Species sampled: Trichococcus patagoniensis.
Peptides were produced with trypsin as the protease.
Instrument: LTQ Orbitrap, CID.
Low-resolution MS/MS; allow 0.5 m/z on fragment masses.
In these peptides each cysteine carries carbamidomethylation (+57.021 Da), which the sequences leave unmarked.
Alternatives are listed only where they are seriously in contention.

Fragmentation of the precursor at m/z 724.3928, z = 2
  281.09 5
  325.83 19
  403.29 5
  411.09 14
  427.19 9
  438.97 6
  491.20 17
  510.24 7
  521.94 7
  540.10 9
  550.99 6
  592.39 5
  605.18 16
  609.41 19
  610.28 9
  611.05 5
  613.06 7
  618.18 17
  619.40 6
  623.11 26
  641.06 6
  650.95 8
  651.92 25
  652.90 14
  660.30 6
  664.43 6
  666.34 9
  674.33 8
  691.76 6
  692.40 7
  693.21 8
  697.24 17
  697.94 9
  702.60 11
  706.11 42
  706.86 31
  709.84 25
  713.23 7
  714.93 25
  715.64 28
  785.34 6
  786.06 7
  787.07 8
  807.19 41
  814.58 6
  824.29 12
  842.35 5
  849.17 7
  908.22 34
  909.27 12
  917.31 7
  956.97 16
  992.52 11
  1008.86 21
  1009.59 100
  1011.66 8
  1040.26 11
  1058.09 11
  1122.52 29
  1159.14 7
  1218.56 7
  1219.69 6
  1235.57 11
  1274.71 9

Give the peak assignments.
491.20 y4
807.19 y7 +SND
908.22 y8 +T
1009.59 y9 +T
1122.52 y10 +L
1235.57 y11 +L
618.18 y11²⁺
540.10 b5
842.35 b8 +TSN
1218.56 y11-NH3
609.41 y11-H2O²⁺
824.29 b8-H2O
715.64 prec-H2O²⁺
909.27 y8 iso1
1219.69 y11-NH3 iso1

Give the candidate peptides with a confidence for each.
1) VLLLTTSNDTTNR	0.99

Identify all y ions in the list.
y4, y7, y8, y9, y10 and y11.

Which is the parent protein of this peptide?
Cell shape-determining protein MreC (C8U37_101154, A0A2T5IR64), residues 172 to 184.

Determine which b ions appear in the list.
b5 and b8.

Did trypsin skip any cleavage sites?
Zero missed sites.